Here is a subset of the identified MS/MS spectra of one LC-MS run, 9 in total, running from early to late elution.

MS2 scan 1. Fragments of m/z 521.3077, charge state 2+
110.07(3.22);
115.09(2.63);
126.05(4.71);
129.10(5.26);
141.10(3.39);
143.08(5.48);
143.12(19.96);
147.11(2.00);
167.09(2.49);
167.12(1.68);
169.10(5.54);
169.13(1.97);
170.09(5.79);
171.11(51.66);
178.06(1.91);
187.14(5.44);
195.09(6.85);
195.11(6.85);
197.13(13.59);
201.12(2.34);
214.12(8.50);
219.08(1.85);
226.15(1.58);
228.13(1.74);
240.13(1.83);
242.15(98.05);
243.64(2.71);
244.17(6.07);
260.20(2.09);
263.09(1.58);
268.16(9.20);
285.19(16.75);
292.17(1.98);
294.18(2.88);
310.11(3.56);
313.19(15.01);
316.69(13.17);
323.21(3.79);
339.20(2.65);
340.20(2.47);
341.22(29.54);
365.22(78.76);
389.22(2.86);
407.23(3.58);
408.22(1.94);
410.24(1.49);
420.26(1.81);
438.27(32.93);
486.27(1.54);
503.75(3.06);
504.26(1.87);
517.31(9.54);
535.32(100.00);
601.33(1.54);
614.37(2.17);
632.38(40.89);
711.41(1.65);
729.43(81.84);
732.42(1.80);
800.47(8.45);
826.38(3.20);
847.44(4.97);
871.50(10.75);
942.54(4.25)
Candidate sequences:
  VAAAPPPPPPK: 99%
Cleavages seen: 10 of 10
Peak identities: 147.11 y1 | 244.17 y2 | 341.22 y3 | 438.27 y4 | 535.32 y5 | 268.16 y5²⁺ | 632.38 y6 | 316.69 y6²⁺ | 729.43 y7 | 365.22 y7²⁺ | 800.47 y8 | 871.50 y9 | 942.54 y10 | 171.11 b2 | 242.15 b3 | 313.19 b4 | 410.24 b5 | 129.10 y1-H2O | 226.15 y2-H2O | 323.21 y3-H2O | 420.26 y4-H2O | 143.12 a2 | 285.19 a4 | 115.09 int AA-CO | 141.10 int AP-CO | 143.08 int AA | 167.12 int PP-CO | 169.10 int AP | 195.11 int PP | 214.12 int AAA | 240.13 int AAP | 292.17 int PPP | 389.22 int PPPP | 486.27 int PPPPP

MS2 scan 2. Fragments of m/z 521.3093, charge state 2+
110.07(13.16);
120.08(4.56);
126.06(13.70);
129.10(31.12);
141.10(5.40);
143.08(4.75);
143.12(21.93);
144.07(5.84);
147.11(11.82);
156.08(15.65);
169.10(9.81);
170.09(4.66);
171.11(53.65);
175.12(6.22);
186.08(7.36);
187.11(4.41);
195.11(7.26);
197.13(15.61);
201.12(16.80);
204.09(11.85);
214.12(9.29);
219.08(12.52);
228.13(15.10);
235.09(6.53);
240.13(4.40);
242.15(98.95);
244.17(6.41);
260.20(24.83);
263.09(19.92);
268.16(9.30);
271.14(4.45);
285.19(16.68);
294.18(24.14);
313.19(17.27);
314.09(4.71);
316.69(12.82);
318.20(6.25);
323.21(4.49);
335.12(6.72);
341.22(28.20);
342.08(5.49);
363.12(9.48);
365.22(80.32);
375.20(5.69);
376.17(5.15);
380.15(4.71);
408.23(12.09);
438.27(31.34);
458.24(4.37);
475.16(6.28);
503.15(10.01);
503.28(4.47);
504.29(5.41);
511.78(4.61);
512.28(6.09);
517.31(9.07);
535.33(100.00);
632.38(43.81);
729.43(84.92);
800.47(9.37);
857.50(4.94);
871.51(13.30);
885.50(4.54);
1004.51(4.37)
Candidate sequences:
  VAAAPPPPPPK: 99%
Cleavages seen: 9 of 10
Peak identities: 147.11 y1 | 244.17 y2 | 341.22 y3 | 438.27 y4 | 535.33 y5 | 268.16 y5²⁺ | 632.38 y6 | 316.69 y6²⁺ | 729.43 y7 | 365.22 y7²⁺ | 800.47 y8 | 871.51 y9 | 171.11 b2 | 242.15 b3 | 313.19 b4 | 129.10 y1-H2O | 323.21 y3-H2O | 143.12 a2 | 285.19 a4 | 141.10 int AP-CO | 143.08 int AA | 169.10 int AP | 195.11 int PP | 214.12 int AAA | 240.13 int AAP

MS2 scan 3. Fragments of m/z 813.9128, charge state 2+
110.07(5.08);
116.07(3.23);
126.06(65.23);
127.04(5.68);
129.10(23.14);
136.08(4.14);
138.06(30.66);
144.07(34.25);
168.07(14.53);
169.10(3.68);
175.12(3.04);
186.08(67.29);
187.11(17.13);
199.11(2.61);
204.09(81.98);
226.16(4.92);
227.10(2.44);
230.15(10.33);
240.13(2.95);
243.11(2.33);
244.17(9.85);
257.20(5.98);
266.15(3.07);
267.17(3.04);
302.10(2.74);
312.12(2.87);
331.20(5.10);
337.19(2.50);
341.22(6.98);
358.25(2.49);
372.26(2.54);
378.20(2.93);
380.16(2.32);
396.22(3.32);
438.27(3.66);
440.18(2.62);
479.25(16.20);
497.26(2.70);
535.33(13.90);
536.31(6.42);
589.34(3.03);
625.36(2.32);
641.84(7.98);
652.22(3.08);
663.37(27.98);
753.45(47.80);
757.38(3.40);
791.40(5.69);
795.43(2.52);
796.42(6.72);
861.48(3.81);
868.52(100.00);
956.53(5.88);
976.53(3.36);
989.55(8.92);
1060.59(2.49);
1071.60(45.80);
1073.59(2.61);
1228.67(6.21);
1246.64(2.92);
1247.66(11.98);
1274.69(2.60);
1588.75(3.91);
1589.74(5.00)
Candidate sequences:
  DDAPPAAGASAPAPPPPK: 90%
Cleavages seen: 9 of 17
Peak identities: 244.17 y2 | 341.22 y3 | 438.27 y4 | 535.33 y5 | 861.48 y9 | 989.55 y11 | 1060.59 y12 | 1228.67 y14 | 663.37 y15²⁺ | 302.10 b3 | 129.10 y1-H2O | 226.16 y2-H2O | 589.34 y6-NH3

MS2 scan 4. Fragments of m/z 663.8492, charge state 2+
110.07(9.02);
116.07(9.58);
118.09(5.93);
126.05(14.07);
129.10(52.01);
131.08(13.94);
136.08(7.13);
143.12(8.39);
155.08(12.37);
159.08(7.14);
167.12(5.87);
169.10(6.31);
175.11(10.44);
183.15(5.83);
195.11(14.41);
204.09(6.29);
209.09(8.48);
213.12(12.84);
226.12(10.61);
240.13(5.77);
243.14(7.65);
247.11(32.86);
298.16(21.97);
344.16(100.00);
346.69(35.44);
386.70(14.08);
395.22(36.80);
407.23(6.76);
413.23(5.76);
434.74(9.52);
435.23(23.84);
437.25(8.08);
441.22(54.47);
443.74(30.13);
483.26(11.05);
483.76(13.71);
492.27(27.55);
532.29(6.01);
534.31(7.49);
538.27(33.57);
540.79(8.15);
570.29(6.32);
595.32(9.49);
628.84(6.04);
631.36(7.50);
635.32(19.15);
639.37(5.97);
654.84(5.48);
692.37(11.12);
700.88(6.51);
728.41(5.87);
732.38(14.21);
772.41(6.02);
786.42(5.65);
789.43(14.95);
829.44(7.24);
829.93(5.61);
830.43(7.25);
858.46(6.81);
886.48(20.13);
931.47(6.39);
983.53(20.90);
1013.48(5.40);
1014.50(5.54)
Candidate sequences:
  NKTGPPPPPPPPM: 99%
Cleavages seen: 7 of 12
Peak identities: 247.11 y2 | 344.16 y3 | 441.22 y4 | 538.27 y5 | 635.32 y6 | 243.14 b2 | 595.32 b6 | 298.16 b6²⁺ | 692.37 b7 | 346.69 b7²⁺ | 789.43 b8 | 395.22 b8²⁺ | 886.48 b9 | 443.74 b9²⁺ | 983.53 b10 | 492.27 b10²⁺ | 540.79 b11²⁺ | 226.12 b2-NH3 | 386.70 b8-NH3²⁺ | 434.74 b9-H2O²⁺ | 435.23 b9-NH3²⁺ | 483.26 b10-H2O²⁺ | 483.76 b10-NH3²⁺ | 654.84 precursor-H2O²⁺ | 131.08 int TG-CO | 155.08 int GP | 159.08 int TG | 167.12 int PP-CO | 195.11 int PP

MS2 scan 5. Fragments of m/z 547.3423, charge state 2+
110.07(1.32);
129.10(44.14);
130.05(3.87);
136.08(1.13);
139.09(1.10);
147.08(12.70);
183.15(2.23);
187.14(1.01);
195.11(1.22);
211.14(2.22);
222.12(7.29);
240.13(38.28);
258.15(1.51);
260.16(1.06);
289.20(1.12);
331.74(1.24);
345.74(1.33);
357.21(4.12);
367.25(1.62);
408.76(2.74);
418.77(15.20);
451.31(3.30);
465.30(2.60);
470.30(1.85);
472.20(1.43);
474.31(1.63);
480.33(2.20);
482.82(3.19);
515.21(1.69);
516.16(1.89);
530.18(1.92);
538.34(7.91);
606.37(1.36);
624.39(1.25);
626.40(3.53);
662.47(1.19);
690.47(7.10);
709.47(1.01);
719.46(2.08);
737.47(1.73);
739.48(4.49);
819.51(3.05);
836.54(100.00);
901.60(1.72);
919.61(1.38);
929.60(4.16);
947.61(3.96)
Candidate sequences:
  EKPLRLPLQ: 99%
Cleavages seen: 8 of 8
Peak identities: 147.08 y1 | 260.16 y2 | 357.21 y3 | 470.30 y4 | 626.40 y5 | 739.48 y6 | 836.54 y7 | 418.77 y7²⁺ | 482.82 y8²⁺ | 258.15 b2 | 624.39 b5 | 737.47 b6 | 947.61 b8 | 474.31 b8²⁺ | 130.05 y1-NH3 | 819.51 y7-NH3 | 240.13 b2-H2O | 606.37 b5-H2O | 719.46 b6-H2O | 408.76 b7-H2O²⁺ | 929.60 b8-H2O | 465.30 b8-H2O²⁺ | 709.47 a6 | 919.61 a8 | 538.34 precursor-H2O²⁺ | 183.15 int PL-CO | 211.14 int PL | 367.25 int PLR | 480.33 int PLRL | 690.47 int PLRLPL

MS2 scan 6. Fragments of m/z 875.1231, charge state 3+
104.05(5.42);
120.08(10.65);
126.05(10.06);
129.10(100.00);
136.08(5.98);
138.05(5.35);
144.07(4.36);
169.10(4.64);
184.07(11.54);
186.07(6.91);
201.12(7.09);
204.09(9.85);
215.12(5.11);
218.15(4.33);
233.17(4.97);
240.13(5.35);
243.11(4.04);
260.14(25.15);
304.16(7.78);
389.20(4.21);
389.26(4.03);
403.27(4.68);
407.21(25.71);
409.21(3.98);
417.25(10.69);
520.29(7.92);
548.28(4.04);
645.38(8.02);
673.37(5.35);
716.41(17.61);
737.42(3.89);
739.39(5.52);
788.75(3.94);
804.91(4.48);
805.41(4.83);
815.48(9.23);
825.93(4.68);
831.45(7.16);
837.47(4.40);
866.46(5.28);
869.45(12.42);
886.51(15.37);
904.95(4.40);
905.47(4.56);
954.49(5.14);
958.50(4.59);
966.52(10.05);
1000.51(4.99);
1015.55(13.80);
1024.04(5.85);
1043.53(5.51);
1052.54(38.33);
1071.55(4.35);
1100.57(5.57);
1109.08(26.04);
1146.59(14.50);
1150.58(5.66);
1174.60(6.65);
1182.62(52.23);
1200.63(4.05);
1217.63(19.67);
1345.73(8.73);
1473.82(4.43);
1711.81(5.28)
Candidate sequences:
  MKFLGDEETVKKAMEAVANQGKAK: 99%
Cleavages seen: 17 of 23
Peak identities: 218.15 y2 | 403.27 y4 | 645.38 y6 | 716.41 y7 | 815.48 y8 | 886.51 y9 | 1015.55 y10 | 1146.59 y11 | 1217.63 y12 | 1345.73 y13 | 673.37 y13²⁺ | 1473.82 y14 | 737.42 y14²⁺ | 837.47 y16²⁺ | 966.52 y18²⁺ | 1024.04 y19²⁺ | 1052.54 y20²⁺ | 1109.08 y21²⁺ | 1182.62 y22²⁺ | 788.75 y22³⁺ | 260.14 b2 | 407.21 b3 | 520.29 b4 | 739.39 b13²⁺ | 804.91 b14²⁺ | 904.95 b16²⁺ | 954.49 b17²⁺ | 129.10 y1-H2O | 201.12 y2-NH3 | 1200.63 y12-NH3 | 1043.53 y20-H2O²⁺ | 1100.57 y21-NH3²⁺ | 243.11 b2-NH3 | 389.20 b3-H2O | 869.45 precursor-NH3³⁺ | 389.26 int KFL | 104.05 M immonium | 120.08 F immonium | 805.41 b14²⁺ isotope

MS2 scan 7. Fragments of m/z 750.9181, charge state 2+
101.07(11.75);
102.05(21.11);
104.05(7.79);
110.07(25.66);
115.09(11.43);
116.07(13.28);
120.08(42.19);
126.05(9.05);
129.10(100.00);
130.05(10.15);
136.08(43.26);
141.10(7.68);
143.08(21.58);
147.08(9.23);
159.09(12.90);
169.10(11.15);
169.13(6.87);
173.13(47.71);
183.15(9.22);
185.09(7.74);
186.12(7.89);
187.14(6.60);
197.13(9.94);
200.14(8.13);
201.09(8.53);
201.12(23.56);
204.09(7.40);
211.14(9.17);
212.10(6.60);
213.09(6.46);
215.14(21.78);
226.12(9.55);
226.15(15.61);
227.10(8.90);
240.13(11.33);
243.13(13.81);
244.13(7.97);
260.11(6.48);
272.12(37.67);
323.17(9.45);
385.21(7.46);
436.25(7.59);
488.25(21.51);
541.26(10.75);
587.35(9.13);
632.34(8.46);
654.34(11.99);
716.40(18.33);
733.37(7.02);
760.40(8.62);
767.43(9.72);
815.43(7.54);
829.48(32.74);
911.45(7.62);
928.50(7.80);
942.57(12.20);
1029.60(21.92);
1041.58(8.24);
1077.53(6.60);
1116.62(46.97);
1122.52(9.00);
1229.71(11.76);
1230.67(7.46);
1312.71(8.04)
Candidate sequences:
  AAEISSILEERILG: 99%
Cleavages seen: 9 of 13
Peak identities: 587.35 y5 | 716.40 y6 | 829.48 y7 | 942.57 y8 | 1029.60 y9 | 1116.62 y10 | 1229.71 y11 | 143.08 b2 | 272.12 b3 | 385.21 b4 | 1312.71 b12 | 541.26 b6-H2O | 654.34 b7-H2O | 767.43 b8-H2O | 115.09 a2 | 244.13 a3 | 102.05 E immonium

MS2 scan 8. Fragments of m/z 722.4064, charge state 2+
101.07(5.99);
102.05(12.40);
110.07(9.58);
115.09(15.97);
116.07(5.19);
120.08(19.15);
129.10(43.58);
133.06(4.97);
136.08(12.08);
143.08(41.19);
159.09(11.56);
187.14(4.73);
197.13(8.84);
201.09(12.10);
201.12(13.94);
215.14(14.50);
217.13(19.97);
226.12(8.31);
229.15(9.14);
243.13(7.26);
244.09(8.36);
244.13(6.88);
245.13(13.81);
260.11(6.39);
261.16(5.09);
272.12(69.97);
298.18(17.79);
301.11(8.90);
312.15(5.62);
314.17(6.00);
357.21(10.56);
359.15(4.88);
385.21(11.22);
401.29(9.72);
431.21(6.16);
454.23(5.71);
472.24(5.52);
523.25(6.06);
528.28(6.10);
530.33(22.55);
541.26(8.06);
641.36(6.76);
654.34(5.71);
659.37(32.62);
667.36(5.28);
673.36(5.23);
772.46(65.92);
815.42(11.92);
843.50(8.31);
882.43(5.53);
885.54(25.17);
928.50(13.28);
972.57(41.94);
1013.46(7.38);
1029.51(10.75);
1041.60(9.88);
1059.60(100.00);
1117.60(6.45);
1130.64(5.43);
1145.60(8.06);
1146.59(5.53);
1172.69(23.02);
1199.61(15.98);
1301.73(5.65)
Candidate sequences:
  AAEISSILEERIL: 99%
Cleavages seen: 9 of 12
Peak identities: 401.29 y3 | 530.33 y4 | 659.37 y5 | 772.46 y6 | 885.54 y7 | 972.57 y8 | 1059.60 y9 | 1172.69 y10 | 1301.73 y11 | 143.08 b2 | 272.12 b3 | 385.21 b4 | 472.24 b5 | 641.36 y5-H2O | 1041.60 y9-H2O | 454.23 b5-H2O | 541.26 b6-H2O | 654.34 b7-H2O | 115.09 a2 | 244.13 a3 | 357.21 a4 | 201.09 int AE | 201.12 int IS | 215.14 int EI-CO | 243.13 int EI | 314.17 int AEI | 528.28 int LEER | 102.05 E immonium

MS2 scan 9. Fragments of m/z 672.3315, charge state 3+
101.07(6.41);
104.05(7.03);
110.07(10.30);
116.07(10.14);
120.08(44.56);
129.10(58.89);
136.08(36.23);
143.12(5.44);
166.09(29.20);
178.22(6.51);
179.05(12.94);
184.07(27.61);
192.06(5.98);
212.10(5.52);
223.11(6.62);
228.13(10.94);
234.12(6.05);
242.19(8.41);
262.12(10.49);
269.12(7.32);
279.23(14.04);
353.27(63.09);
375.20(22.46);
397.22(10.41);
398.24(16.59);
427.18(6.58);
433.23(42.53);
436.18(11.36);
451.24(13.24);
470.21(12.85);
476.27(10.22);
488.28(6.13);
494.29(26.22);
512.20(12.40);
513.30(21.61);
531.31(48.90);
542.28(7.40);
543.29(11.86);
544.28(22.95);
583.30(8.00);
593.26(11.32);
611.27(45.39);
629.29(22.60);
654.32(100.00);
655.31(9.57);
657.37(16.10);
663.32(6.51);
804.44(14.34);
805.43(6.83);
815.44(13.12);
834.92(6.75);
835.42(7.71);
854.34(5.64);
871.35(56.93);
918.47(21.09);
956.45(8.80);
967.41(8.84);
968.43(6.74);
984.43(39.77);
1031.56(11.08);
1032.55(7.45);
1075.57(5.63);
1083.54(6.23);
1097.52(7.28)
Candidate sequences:
  TSHDASTNGLINFLKSYF: 90%
Cleavages seen: 8 of 17
Peak identities: 166.09 y1 | 544.28 y4 | 657.37 y5 | 804.44 y6 | 918.47 y7 | 1031.56 y8 | 512.20 b5 | 871.35 b9 | 436.18 b9²⁺ | 984.43 b10 | 1097.52 b11 | 854.34 b9-NH3 | 427.18 b9-H2O²⁺ | 967.41 b10-NH3 | 834.92 b16-H2O²⁺ | 835.42 b16-NH3²⁺ | 956.45 a10 | 375.20 int INF | 398.24 int NGLI | 488.28 int LINF | 110.07 H immonium | 120.08 F immonium | 136.08 Y immonium

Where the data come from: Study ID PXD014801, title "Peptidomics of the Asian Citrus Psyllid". Species: Diaphorina citri. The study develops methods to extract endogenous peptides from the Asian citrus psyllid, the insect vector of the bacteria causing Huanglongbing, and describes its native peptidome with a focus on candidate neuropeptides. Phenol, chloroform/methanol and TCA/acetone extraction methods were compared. Sample preparation did not include digestion with a protease. The instrument in this experiment was Orbitrap Fusion Lumos.